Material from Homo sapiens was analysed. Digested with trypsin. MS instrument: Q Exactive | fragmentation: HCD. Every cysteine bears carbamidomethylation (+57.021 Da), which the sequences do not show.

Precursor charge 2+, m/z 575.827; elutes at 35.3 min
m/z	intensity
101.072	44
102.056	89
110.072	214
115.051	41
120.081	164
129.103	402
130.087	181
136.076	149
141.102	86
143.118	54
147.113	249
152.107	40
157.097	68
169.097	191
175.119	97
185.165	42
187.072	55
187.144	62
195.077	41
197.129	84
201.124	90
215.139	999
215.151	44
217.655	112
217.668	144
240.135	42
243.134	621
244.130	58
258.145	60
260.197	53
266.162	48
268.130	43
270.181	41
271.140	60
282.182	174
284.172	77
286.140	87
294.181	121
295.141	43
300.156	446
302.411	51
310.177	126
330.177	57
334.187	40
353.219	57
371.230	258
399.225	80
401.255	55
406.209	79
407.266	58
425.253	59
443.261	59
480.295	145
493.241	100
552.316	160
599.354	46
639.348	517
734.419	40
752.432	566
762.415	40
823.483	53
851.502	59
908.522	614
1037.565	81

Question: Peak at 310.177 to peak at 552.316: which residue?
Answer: The match is lysine (K) with a diglycine remnant of ubiquitin: gap 242.139, residue mass 242.138.

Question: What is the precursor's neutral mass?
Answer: The expression (m/z − 1.00728) × 2 evaluates to 1149.639 Da.

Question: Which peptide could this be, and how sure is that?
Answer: LEGVISK[GG]YK - high, 99%

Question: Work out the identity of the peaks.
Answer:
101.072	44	unknown
102.056	89	immonium E
110.072	214	unknown
115.051	41	unknown
120.081	164	unknown
129.103	402	y1-H2O+
130.087	181	y1-NH3+
136.076	149	immonium Y
141.102	86	unknown
143.118	54	unknown
147.113	249	y1+
152.107	40	unknown
157.097	68	internal GV
169.097	191	unknown
175.119	97	unknown
185.165	42	unknown
187.072	55	internal EG
187.144	62	unknown
195.077	41	unknown
197.129	84	unknown
201.124	90	internal IS
215.139	999	a2+
215.151	44	unknown
217.655	112	unknown
217.668	144	unknown
240.135	42	unknown
243.134	621	b2+
244.130	58	unknown
258.145	60	unknown
260.197	53	unknown
266.162	48	unknown
268.130	43	internal EGV-H2O
270.181	41	internal GVI
271.140	60	unknown
282.182	174	unknown
284.172	77	unknown
286.140	87	internal EGV
294.181	121	unknown
295.141	43	unknown
300.156	446	b3+
302.411	51	unknown
310.177	126	y2+
330.177	57	internal SK[GG]
334.187	40	unknown
353.219	57	unknown
371.230	258	a4+
399.225	80	b4+
401.255	55	unknown
406.209	79	internal K[GG]Y
407.266	58	unknown
425.253	59	internal ISK[GG]-H2O
443.261	59	internal ISK[GG]
480.295	145	unknown
493.241	100	internal SK[GG]Y
552.316	160	y3+
599.354	46	unknown
639.348	517	y4+
734.419	40	y5-H2O+
752.432	566	y5+
762.415	40	unknown
823.483	53	unknown
851.502	59	y6+
908.522	614	y7+
1037.565	81	y8+

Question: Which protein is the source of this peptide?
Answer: Ephrin type-A receptor 2 (EPHA2, P29317), residues 678 to 686.